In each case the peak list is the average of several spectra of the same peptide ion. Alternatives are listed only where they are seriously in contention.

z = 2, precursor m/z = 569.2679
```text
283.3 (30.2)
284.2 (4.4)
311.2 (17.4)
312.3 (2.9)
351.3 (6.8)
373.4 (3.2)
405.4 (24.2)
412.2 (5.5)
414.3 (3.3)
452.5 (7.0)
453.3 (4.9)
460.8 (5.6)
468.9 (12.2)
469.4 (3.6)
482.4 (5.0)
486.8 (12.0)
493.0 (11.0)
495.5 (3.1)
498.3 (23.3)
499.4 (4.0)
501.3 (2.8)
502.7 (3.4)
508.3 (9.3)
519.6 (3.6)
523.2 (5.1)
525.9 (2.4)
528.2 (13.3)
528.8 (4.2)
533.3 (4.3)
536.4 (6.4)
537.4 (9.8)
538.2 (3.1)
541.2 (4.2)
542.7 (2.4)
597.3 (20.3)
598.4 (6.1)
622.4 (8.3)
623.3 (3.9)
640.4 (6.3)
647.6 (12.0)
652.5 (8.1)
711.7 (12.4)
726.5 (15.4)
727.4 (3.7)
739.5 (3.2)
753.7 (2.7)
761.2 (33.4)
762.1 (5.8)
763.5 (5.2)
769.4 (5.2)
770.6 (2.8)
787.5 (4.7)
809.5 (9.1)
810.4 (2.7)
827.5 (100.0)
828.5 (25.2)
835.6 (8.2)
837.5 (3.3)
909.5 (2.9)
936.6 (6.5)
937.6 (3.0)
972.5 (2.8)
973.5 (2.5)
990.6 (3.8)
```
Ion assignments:
351.3	y3
498.3	y4
597.3	y5
726.5	y6
827.5	y7
990.6	y8
311.2	b2
412.2	b3
640.4	b5
787.5	b6
809.5	y7-18
405.4	y7-18^2
972.5	y8-18
486.8	y8-18^2
523.2	b4-18
622.4	b5-18
769.4	b6-18
283.3	a2
499.4	y4 iso1
598.4	y5 iso1
623.3	b5-18 iso1
727.4	y6 iso1
770.6	b6-18 iso1
828.5	y7 iso1
Top hit: FYTEVFGM(ox)K
Reliability: 0.99
Other contenders: none in contention
Modifications: oxidation on M8
Molecular formula: C54H76N10O15S
Backbone bonds with an ion: 6 of 8
Species: Schizosaccharomyces pombe
Order taken from the database: G7-K9

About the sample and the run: Sample origin: Schizosaccharomyces pombe. Fragmented by CID. The fragment scans are low resolution (about ±0.5 m/z).